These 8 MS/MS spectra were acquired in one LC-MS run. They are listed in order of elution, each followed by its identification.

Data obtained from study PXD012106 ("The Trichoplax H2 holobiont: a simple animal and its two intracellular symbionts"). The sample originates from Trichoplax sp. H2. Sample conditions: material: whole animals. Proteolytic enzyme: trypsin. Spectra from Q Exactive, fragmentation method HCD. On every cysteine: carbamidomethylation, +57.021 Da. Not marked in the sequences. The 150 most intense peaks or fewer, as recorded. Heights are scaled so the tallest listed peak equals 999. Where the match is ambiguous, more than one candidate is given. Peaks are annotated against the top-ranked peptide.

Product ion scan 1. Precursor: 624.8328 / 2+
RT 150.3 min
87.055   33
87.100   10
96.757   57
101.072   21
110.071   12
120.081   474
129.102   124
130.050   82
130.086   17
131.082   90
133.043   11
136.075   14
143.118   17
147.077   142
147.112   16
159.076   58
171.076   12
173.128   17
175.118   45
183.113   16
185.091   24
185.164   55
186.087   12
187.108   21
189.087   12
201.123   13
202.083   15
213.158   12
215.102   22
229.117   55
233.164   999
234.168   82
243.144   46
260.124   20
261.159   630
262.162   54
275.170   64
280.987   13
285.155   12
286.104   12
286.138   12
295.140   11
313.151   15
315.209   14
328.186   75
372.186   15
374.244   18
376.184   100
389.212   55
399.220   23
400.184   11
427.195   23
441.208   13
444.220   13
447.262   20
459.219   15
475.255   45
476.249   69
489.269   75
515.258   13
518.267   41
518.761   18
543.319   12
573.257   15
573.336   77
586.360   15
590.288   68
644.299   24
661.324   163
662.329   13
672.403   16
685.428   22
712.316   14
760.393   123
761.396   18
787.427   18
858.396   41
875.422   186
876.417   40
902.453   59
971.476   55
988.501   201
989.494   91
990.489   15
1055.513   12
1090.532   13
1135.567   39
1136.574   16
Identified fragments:
147.077 → y1 +Q
275.170 → y2 +K
389.212 → y3 +N
476.249 → y4 +S
590.288 → y5 +N
661.324 → y6 +A
760.393 → y7 +V
875.422 → y8 +D
988.501 → y9 +L
1135.567 → y10 +F
261.159 → b2 +IF
374.244 → b3 +L
489.269 → b4 +D
130.050 → y1-NH3
372.186 → y3-NH3
459.219 → y4-NH3
573.257 → y5-NH3
644.299 → y6-NH3
858.396 → y8-NH3
971.476 → y9-NH3
243.144 → b2-H2O
233.164 → a2
186.087 → int(AN)
187.108 → int(DV-CO)
201.123 → int(LD-CO)
202.083 → int(NS)
215.102 → int(DV)
229.117 → int(LD)
285.155 → int(VAN)
286.138 → int(DVA)
328.186 → int(LDV)
376.184 → int(FLD)
399.220 → int(LDVA)
400.184 → int(DVAN)
444.220 → int(NSNK)
475.255 → int(FLDV)
87.055 → immonium N
101.072 → immonium Q
120.081 → immonium F
234.168 → a2 M+1
262.162 → b2 M+1
662.329 → y6 M+1
761.396 → y7 M+1
876.417 → y8 M+1
1136.574 → y10 M+1
Candidate peptides:
* IFLDVANSNKQ (high, 99%)
Calculated mass: 1247.6510 Da; Cleavages seen: 10 of 10; Measured neutral mass: 1247.651 Da
Likely interfering peptide: SATSDDVGDILR, charge 2, m/z 624.81; its peaks: b2 159.076, y1 175.118, b3 260.124, y5 573.336, y6 672.403, y7 787.427, y8 902.453, y9 989.494, y10 1090.532

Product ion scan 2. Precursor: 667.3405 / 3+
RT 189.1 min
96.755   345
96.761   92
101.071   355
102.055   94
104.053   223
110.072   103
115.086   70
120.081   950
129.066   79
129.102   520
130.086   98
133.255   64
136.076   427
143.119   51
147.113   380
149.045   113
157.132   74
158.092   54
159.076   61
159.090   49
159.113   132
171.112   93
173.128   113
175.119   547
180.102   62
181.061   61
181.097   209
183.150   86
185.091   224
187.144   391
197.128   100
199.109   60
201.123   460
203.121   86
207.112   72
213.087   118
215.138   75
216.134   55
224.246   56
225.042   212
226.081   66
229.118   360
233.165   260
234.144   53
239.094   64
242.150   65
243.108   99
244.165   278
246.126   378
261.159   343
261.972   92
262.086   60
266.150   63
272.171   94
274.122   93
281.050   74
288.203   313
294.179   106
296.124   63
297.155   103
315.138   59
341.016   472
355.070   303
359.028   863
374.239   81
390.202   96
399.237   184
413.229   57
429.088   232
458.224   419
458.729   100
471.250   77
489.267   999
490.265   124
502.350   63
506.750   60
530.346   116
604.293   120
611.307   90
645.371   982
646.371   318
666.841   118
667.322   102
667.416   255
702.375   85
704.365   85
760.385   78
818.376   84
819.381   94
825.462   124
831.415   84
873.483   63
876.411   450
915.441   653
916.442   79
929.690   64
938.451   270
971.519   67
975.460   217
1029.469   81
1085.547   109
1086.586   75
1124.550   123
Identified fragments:
147.113 → y1 +K
234.144 → y2 +S
489.267 → y5 +PAS
604.293 → y6 +D
915.441 → y9 +PDV
458.224 → y9²⁺
530.346 → b4
645.371 → b5 +D
129.102 → y1-H2O
130.086 → y1-NH3
216.134 → y2-H2O
825.462 → b7-H2O
413.229 → b7-H2O²⁺
831.415 → b15-H2O²⁺
502.350 → a4
101.071 → immonium Q
120.081 → immonium F
458.729 → y9²⁺ M+1
490.265 → y5 M+1
646.371 → b5 M+1
916.442 → y9 M+1
Candidate peptides:
* RFLLDPTQNPDVDPASSK (high, 99%)
Calculated mass: 1999.0011 Da; Cleavages seen: 7 of 17; Measured neutral mass: 1999.000 Da

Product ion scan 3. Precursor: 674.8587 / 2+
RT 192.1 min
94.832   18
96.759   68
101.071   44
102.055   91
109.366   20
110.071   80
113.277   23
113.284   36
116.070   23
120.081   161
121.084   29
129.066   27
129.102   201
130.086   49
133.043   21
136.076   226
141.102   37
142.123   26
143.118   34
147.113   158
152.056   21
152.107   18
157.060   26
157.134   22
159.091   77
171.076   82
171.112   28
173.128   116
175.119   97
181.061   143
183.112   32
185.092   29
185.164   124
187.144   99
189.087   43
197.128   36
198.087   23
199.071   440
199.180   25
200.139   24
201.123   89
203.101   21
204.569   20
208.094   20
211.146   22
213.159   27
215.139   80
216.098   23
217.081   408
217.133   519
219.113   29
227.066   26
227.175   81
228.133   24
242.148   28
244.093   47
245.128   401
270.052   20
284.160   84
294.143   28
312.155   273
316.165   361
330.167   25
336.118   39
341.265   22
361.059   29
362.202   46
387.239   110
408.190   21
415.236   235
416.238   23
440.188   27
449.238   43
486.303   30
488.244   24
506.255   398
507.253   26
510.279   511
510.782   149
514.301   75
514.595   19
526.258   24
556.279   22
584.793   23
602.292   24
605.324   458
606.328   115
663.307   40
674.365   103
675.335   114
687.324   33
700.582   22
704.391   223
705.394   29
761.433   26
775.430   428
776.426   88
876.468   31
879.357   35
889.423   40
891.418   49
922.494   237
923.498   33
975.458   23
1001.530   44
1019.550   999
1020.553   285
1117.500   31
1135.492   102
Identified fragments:
147.113 → y1 +K
362.202 → y3 +NT
449.238 → y4 +S
506.255 → y5 +G
605.324 → y6 +V
704.391 → y7 +V
775.430 → y8 +A
922.494 → y9 +F
1019.550 → y10 +P
510.279 → y10²⁺
217.081 → b2 +ES
330.167 → b3 +I
129.102 → y1-H2O
130.086 → y1-NH3
488.244 → y5-H2O
1001.530 → y10-H2O
199.071 → b2-H2O
312.155 → b3-H2O
556.279 → b5-H2O
102.055 → a1
189.087 → a2
143.118 → int(AV-CO)
171.112 → int(AV)
173.128 → int(SI-CO)
183.112 → int(SI-H2O)
198.087 → int(NT-H2O)
201.123 → int(SI)
216.098 → int(NT)
217.133 → int(PF-CO)
219.113 → int(FA)
245.128 → int(PF)
316.165 → int(PFA)
415.236 → int(PFAV)
514.301 → int(PFAVV)
120.081 → immonium F
121.084 → immonium F M+1
416.238 → int(PFAV) M+1
510.782 → y10²⁺ M+1
606.328 → y6 M+1
705.394 → y7 M+1
923.498 → y9 M+1
1020.553 → y10 M+1
Candidate peptides:
* ESIPFAVVGSNTK (high, 99%)
Calculated mass: 1347.7034 Da; Cleavages seen: 10 of 12; Measured neutral mass: 1347.703 Da

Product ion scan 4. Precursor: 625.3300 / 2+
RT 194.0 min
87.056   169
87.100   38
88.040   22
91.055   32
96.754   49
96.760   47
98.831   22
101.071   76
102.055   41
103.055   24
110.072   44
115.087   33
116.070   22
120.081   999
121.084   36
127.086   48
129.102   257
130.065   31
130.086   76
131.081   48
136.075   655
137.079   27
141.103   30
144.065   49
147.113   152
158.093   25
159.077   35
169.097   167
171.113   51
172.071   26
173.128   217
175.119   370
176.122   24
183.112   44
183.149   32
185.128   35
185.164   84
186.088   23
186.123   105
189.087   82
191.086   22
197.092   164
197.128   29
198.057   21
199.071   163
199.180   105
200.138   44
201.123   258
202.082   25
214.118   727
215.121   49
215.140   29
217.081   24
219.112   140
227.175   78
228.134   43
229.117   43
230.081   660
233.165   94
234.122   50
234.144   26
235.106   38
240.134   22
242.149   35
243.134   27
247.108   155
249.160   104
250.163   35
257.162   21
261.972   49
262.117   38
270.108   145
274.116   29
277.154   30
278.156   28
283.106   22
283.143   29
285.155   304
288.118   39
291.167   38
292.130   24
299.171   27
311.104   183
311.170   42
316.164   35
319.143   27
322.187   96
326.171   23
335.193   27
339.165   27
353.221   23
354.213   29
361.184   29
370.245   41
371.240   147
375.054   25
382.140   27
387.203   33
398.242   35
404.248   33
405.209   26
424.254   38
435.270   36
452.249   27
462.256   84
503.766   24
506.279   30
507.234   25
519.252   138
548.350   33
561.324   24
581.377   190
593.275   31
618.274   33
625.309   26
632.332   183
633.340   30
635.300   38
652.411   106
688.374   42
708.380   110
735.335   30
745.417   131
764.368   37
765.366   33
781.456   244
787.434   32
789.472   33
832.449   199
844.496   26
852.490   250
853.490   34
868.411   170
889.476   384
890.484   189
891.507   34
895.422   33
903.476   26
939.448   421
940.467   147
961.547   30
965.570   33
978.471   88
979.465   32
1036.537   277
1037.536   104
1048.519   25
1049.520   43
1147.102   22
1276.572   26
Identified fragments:
175.119 → y1 +R
405.209 → y3 +TE
519.252 → y4 +N
632.332 → y5 +L
745.417 → y6 +I
832.449 → y7 +S
889.476 → y8 +G
1036.537 → y9 +F
214.118 → b2 +VN
361.184 → b3 +F
158.093 → y1-NH3
387.203 → y3-H2O
197.092 → b2-NH3
186.123 → a2
274.116 → int(FGS-H2O)
292.130 → int(FGS)
87.056 → immonium N
102.055 → immonium E
120.081 → immonium F
121.084 → immonium F M+1
176.122 → y1 M+1
215.121 → b2 M+1
633.340 → y5 M+1
890.484 → y8 M+1
1037.536 → y9 M+1
Candidate peptides:
* VNFGSILNTER (high, 99%)
Calculated mass: 1248.6463 Da; Cleavages seen: 8 of 10; Measured neutral mass: 1248.645 Da

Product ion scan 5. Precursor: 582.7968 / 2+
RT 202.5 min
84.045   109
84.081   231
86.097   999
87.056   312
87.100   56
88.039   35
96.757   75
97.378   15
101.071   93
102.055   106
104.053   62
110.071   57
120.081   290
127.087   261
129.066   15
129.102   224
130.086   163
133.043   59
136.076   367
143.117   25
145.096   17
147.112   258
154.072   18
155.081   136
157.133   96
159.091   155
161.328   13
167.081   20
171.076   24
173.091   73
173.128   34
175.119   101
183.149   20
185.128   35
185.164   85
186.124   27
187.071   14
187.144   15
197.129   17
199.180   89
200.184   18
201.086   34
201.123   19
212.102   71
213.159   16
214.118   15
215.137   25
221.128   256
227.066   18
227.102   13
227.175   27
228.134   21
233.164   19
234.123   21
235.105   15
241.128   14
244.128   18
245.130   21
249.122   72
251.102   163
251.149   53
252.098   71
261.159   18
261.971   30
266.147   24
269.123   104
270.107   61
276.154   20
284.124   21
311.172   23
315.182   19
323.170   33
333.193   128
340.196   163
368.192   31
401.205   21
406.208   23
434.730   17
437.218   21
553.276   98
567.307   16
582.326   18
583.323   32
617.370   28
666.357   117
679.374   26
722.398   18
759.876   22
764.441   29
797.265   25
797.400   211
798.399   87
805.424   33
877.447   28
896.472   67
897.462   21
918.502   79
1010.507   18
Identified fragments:
147.112 → y1 +K
333.193 → y2 +W
553.276 → y4 +GY
666.357 → y5 +L
797.400 → y6 +M
896.472 → y7 +V
1010.507 → y8 +N
155.081 → b2 +GP
269.123 → b3 +N
368.192 → b4 +V
129.102 → y1-H2O
130.086 → y1-NH3
315.182 → y2-H2O
252.098 → b3-NH3
127.087 → a2
241.128 → a3
340.196 → a4
186.124 → int(NV-CO)
212.102 → int(PN)
214.118 → int(NV)
245.130 → int(ML)
311.172 → int(PNV)
84.081 → immonium K-NH3
86.097 → immonium L/I
87.056 → immonium N
104.053 → immonium M
136.076 → immonium Y
159.091 → immonium W
87.100 → immonium L/I M+1
798.399 → y6 M+1
Candidate peptides:
* GPNVMLGYWK (high, 99%)
Calculated mass: 1163.5798 Da; Cleavages seen: 7 of 9; Measured neutral mass: 1163.579 Da

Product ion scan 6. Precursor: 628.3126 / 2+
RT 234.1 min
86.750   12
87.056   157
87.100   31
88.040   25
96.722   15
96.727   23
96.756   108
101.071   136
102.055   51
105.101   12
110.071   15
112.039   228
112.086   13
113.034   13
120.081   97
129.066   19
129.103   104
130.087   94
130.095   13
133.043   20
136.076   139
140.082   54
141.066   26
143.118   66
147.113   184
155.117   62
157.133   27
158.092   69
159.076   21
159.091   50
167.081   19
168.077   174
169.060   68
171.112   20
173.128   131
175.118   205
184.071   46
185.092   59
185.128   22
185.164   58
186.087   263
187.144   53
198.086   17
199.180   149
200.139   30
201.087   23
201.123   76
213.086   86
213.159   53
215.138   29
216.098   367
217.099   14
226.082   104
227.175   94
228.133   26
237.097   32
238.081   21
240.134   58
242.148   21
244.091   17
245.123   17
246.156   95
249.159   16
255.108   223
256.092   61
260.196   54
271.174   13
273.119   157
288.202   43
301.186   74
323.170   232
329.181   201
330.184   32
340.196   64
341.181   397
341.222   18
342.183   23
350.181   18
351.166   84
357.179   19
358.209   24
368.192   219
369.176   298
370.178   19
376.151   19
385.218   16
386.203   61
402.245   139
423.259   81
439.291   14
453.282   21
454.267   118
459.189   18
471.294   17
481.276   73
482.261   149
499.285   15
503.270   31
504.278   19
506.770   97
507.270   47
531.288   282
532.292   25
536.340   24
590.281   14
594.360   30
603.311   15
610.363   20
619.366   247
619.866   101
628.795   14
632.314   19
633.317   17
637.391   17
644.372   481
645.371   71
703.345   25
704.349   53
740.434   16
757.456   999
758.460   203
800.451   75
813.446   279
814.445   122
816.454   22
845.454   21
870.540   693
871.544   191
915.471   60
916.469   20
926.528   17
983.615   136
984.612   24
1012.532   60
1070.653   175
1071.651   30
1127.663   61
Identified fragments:
147.113 → y1 +K
260.196 → y2 +I
423.259 → y3 +Y
536.340 → y4 +I
637.391 → y5 +T
800.451 → y6 +Y
915.471 → y7 +D
1012.532 → y8 +P
506.770 → y8²⁺
244.091 → b2 +(+42.01)-SN
129.103 → y1-H2O
130.087 → y1-NH3
226.082 → b2-H2O
102.055 → a1
216.098 → a2
87.056 → immonium N
88.040 → immonium D
136.076 → immonium Y
217.099 → a2 M+1
507.270 → y8²⁺ M+1
916.469 → y7 M+1
Candidate peptides:
* (+42.01)-SNPDYTIYIK (fairly high, 90%)
Calculated mass: 1254.6132 Da; Cleavages seen: 8 of 9; Measured neutral mass: 1254.611 Da
Likely interfering peptide: QGSIILLENLR, charge 2, m/z 628.37; its peaks: y1 175.118, b2 186.087, b3 273.119, y2 288.202, b4 386.203, y3 402.245, b5 499.285, y4 531.288, y5 644.372, y6 757.456, y7 870.540, y8 983.615, y9 1070.653

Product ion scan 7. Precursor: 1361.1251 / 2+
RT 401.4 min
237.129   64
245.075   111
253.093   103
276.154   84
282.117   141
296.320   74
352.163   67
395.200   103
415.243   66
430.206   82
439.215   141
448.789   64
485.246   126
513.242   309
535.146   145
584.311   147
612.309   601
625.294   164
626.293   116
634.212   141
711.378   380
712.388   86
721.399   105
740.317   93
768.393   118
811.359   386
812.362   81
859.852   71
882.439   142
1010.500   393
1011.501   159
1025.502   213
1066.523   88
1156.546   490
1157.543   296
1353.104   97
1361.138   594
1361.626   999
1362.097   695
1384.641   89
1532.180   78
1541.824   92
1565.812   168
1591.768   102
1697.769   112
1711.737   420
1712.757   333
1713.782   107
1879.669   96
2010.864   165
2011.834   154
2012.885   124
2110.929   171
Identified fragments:
276.154 → y2 +EK
439.215 → y3 +Y
625.294 → y4 +W
740.317 → y5 +D
811.359 → y6 +A
1384.641 → y11
1711.737 → y14 +PDD
2010.864 → y17 +GNQ
513.242 → b4
612.309 → b5 +V
711.378 → b6 +V
768.393 → b7 +G
882.439 → b8 +N
1010.500 → b9 +Q
485.246 → a4
584.311 → a5
245.075 → int(DE)
253.093 → int(DH)
626.293 → y4 M+1
812.362 → y6 M+1
1011.501 → b9 M+1
Candidate peptides:
* FIDHVVGNQPDDEMVTIADWYEK (high, 99%)
Calculated mass: 2720.2428 Da; Cleavages seen: 12 of 22; Measured neutral mass: 2720.236 Da

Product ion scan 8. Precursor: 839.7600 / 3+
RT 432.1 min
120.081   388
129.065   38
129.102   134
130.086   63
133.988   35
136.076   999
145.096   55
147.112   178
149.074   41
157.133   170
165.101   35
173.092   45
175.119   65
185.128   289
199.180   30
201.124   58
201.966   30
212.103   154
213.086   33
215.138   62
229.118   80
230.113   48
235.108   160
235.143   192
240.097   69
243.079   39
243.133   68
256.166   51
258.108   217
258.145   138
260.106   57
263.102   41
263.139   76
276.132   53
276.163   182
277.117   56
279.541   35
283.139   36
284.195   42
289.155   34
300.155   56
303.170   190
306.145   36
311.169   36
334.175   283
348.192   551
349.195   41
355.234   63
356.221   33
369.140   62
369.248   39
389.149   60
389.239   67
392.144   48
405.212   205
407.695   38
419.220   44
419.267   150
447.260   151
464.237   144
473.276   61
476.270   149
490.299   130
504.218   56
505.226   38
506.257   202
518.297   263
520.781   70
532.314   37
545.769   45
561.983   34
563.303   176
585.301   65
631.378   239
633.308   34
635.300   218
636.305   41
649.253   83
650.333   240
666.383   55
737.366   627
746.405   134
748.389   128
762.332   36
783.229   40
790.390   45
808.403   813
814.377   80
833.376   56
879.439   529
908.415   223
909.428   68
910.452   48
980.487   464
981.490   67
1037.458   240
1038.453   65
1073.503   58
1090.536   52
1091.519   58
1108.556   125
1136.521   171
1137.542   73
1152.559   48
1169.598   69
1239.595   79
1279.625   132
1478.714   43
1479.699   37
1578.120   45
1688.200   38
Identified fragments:
175.119 → y1 +R
276.163 → y2 +T
405.212 → y3 +E
506.257 → y4 +T
635.300 → y5 +E
748.389 → y6 +L
908.415 → y7 +C
1037.458 → y8 +E
1136.521 → y9 +V
276.132 → b2 +FQ
504.218 → b4 +NN
814.377 → b7 +PVN
1169.598 → b10 +LLE
910.452 → b8-NH3
1152.559 → b10-NH3
120.081 → immonium F
636.305 → y5 M+1
1038.453 → y8 M+1
Candidate peptides:
* FQNNPVNLLEIVVECLETETR (high, 99%)
Calculated mass: 2516.2581 Da; Cleavages seen: 13 of 20; Measured neutral mass: 2516.258 Da
Likely interfering peptide: LAYVALDFEQEMQTAASSSSLEK, charge 3, m/z 840.07; its peaks: y1 147.112, b2 185.128, b3 348.192, y3 389.239, b4 447.260, y4 476.270, b5 518.297, y5 563.303, b6 631.378, y6 650.333, y7 737.366, b7 746.405, y8 808.403, y9 879.439, y10 980.487, y11 1108.556, y12 1239.595, b11 1279.625